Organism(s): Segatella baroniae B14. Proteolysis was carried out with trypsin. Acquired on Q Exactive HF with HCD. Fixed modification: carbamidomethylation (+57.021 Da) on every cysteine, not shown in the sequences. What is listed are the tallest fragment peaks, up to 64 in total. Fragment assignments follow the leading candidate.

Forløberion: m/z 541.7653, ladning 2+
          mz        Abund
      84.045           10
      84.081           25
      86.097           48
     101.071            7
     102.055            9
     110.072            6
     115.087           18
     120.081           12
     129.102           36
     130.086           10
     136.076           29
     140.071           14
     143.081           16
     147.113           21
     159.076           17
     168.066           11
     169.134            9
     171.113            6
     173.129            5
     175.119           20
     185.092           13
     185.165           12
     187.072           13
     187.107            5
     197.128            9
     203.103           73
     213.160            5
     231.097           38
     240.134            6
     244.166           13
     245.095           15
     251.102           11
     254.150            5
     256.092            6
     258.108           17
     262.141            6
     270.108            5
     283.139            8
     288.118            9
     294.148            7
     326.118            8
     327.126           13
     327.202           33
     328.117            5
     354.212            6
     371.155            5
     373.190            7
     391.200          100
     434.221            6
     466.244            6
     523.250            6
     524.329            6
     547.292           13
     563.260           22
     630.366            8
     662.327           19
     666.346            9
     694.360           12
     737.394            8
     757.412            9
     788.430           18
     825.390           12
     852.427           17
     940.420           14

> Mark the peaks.
* 147.113 = y1 +K
* 294.148 = y2 +M(+15.99)
* 391.200 = y3 +P
* 547.292 = y5 +GV
* 694.360 = y6 +F
* 852.427 = y8 +GT
* 231.097 = b2 +TE
* 288.118 = b3 +G
* 129.102 = y1-H2O
* 130.086 = y1-NH3
* 327.202 = y3-CH4SO
* 373.190 = y3-H2O
* 788.430 = y8-CH4SO
* 270.108 = b3-H2O
* 371.155 = b4-H2O
* 203.103 = a2
* 254.150 = int(GVP)
* 84.045 = imm. E-H2O
* 84.081 = imm. K-NH3
* 102.055 = imm. E
* 120.081 = imm. F

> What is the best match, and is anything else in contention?
1. TEGTFGVPM(+15.99)K 90%

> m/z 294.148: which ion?
Peak at m/z 294.148, assigned y2: the last 2 residues (MK), charge 1+.

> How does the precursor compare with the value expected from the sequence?
Error +4.3 ppm vs. calculated m/z 541.7630.

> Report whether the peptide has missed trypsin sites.
No missed cleavages.